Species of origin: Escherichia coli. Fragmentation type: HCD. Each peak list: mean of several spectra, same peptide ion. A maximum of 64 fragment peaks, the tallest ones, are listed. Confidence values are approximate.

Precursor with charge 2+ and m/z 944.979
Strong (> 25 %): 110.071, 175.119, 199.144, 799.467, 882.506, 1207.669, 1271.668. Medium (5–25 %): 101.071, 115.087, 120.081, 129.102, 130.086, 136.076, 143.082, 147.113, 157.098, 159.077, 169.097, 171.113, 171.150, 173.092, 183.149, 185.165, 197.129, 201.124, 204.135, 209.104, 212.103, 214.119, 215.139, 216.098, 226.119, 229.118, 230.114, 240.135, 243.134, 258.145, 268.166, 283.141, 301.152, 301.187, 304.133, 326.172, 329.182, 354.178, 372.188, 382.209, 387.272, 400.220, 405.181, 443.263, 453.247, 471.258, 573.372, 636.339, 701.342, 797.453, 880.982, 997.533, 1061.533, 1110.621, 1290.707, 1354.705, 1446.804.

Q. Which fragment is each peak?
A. 175.119 [y1] | 387.272 [y3] | 573.372 [y5] | 799.467 [y7] | 1061.533 [y9] | 1271.668 [y11] | 636.339 [y11²⁺] | 143.082 [b2] | 214.119 [b3] | 372.188 [b5] | 471.258 [b6] | 882.506 [y8-CH4SO] | 997.533 [y9-CH4SO] | 1110.621 [y10-CH4SO] | 1207.669 [y11-CH4SO] | 1354.705 [y12-CH4SO] | 701.342 [y12-NH3²⁺] | 354.178 [b5-H2O] | 453.247 [b6-H2O] | 115.087 [a2] | 443.263 [a6] | 212.103 [internal ATG-H2O] | 230.114 [internal ATG] | 240.135 [internal TGV-H2O] | 258.145 [internal TGV] | 301.152 [internal AATG] | 304.133 [internal GVM[Oxidation]] | 326.172 [internal PLD] | 329.182 [internal ATGV] | 405.181 [internal TGVM[Oxidation]]

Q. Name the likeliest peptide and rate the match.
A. AAATGVM[Oxidation]PLDM[Oxidation]PESVLVR
Estimated probability: 99%
Other contenders: none in contention

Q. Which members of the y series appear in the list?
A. y1, y3, y5, y7, y9 and y11.

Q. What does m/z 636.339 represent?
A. m/z 636.339 = y11²⁺; the last 11 residues (PLDMPESVLVR), charge 2+.

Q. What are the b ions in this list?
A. b2, b3, b5 and b6.

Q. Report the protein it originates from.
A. Aconitate hydratase B (acnB, P36683), residues 518 to 535.